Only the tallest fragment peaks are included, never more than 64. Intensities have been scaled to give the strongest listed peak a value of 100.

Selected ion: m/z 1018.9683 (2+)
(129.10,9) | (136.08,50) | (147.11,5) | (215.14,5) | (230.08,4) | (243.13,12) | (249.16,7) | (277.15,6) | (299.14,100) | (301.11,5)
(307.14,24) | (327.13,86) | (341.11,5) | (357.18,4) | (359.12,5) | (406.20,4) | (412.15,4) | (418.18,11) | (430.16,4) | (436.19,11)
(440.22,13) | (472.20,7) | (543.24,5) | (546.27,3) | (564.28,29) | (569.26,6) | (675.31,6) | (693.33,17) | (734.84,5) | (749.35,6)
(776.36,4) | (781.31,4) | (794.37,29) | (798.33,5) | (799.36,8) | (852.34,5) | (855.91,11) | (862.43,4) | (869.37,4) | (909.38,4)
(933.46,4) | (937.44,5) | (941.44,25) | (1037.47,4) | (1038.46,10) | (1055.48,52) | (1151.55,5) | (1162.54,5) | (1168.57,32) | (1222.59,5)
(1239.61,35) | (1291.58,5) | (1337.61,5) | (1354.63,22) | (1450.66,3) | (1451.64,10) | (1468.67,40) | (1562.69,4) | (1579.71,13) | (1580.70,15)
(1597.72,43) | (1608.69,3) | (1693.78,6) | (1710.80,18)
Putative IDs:
1. YYIENDALNFTEKEC(cam)K, 99%
Formula: C90H133N21O31S | Precursor mass error: +1.1 ppm | Backbone bonds with an ion: 15 of 15 | Observed mass: 2035.922 Da
Annotated peaks: 147.11 y1, 307.14 y2, 436.19 y3, 564.28 y4, 693.33 y5, 794.37 y6, 941.44 y7, 1055.48 y8, 1168.57 y9, 1239.61 y10, 1354.63 y11, 1468.67 y12, 734.84 y12^2+, 1597.72 y13, 799.36 y13^2+, 1710.80 y14, 855.91 y14^2+, 937.44 y15^2+, 327.13 b2, 440.22 b3, 569.26 b4, 798.33 b6, 869.37 b7, 129.10 y1-H2O, 418.18 y3-H2O, 546.27 y4-H2O, 675.31 y5-H2O, 776.36 y6-H2O, 1037.47 y8-H2O, 1038.46 y8-NH3, 1151.55 y9-NH3, 1222.59 y10-NH3, 1337.61 y11-NH3, 1450.66 y12-H2O, 1451.64 y12-NH3, 1579.71 y13-H2O, 1580.70 y13-NH3, 1693.78 y14-NH3, 781.31 b6-NH3, 852.34 b7-NH3, 299.14 a2, 215.14 internal-IE-CO, 230.08 internal-ND, 243.13 internal-IE, 249.16 internal-YI-CO, 277.15 internal-YI, 301.11 internal-NDA, 341.11 internal-END-H2O, 357.18 internal-IEN, 359.12 internal-END, 406.20 internal-YIE, 430.16 internal-ENDA, 472.20 internal-IEND, 136.08 immonium Y

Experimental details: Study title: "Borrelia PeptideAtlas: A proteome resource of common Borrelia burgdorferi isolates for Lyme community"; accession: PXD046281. Sample organism: Borreliella burgdorferi. Experimental condition: run type: fraction series; strain: B31-5A4; extract: total proteome, high pH reversed-phase fractionation; fraction: fraction 11.